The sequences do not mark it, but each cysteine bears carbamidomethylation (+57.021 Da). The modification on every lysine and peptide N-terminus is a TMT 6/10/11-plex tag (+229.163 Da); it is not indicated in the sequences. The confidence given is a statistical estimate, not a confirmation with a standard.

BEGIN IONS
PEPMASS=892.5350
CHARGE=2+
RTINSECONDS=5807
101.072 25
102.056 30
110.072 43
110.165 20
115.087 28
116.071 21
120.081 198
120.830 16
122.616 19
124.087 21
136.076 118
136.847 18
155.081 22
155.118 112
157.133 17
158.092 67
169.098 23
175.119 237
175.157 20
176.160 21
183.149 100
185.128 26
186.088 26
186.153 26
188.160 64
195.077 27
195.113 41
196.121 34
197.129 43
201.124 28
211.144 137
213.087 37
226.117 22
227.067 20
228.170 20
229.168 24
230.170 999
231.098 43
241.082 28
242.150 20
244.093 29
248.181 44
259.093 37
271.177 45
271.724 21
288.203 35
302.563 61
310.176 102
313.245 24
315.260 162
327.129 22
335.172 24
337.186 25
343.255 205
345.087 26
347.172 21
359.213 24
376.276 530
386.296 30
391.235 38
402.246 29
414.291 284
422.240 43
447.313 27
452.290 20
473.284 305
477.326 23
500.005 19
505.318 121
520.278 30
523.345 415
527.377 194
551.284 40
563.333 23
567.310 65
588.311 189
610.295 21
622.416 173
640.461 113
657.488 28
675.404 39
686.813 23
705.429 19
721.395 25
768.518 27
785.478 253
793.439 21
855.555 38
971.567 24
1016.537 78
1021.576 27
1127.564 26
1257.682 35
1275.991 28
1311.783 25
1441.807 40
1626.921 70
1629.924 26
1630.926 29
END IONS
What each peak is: 101.07 (imm. Q); 158.09 (y1-NH3+); 175.12 (y1+); 230.17 (intact tag); 271.18 (y2-NH3+); 288.20 (y2+); 315.26 (a1+); 343.26 (b1+); 386.30 (a2+); 402.25 (y3+); 414.29 (b2+); 473.28 (y4+); 527.38 (b3+); 588.31 (y5+); 640.46 (b4+); 768.52 (b5+); 855.56 (b6+); 1016.54 (y9+); 1127.56 (y10-NH3+); 1257.68 (y11+); 1311.78 (b10+); 1441.81 (y13+)
Match: IALLQSLLDDANLR (0.99)
Elemental formula: C76[13C]4H139N20[15N]O24 | Source protein: Protein Hook homolog 3 (Hook3, Q8BUK6) | Position in protein: 489-502 | Observed mass: 1783.055 Da | Residues the ladder does not order: L7-D9

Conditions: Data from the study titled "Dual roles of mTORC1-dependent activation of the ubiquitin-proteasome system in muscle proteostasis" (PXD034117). organism=Mus musculus. Conditions of this sample: material: skeletal muscle. The protease here was trypsin. Data were collected on Q Exactive HF.